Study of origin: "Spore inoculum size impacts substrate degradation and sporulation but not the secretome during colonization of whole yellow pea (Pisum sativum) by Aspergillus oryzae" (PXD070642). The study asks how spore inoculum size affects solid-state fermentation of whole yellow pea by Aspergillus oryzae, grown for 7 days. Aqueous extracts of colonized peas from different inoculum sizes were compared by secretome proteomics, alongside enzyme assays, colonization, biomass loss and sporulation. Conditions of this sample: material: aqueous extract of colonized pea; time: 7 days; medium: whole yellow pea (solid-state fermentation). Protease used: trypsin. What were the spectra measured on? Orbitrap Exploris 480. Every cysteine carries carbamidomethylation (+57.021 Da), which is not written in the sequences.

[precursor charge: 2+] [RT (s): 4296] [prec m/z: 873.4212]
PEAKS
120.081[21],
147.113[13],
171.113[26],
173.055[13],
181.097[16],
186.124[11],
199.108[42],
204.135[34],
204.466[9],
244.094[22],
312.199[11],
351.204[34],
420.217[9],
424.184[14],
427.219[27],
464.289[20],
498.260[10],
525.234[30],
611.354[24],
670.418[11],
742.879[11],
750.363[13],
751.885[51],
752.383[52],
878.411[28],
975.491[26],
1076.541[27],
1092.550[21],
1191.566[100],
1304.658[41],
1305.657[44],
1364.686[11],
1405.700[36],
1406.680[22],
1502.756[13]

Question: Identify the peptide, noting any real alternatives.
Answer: GDAPTIDTSNYFLFGK
Estimated confidence: 0.99
Not ruled out: none found

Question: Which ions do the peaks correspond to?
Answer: 120.081 (Imm-F), 147.113 (y(1)), 171.113 (int(PT-CO)), 173.055 (b(2)), 181.097 (int(PT-H2O)), 186.124 (y(2)-H2O), 199.108 (int(PT)), 204.135 (y(2)), 244.094 (b(3)), 351.204 (y(3)), 424.184 (b(5)-H2O), 427.219 (int(PTID)), 464.289 (y(4)), 611.354 (y(5)), 742.879 (y(13)-H2O^2), 751.885 (y(13)^2), 752.383 (y(13)^2 13C), 975.491 (y(8)), 1076.541 (y(9)), 1191.566 (y(10)), 1304.658 (y(11)), 1305.657 (y(11) 13C), 1405.700 (y(12)), 1502.756 (y(13))

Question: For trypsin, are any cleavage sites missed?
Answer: Zero.

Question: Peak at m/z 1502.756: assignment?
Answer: The peak at m/z 1502.756 is y(13): the last 13 residues (PTIDTSNYFLFGK), charge 1+.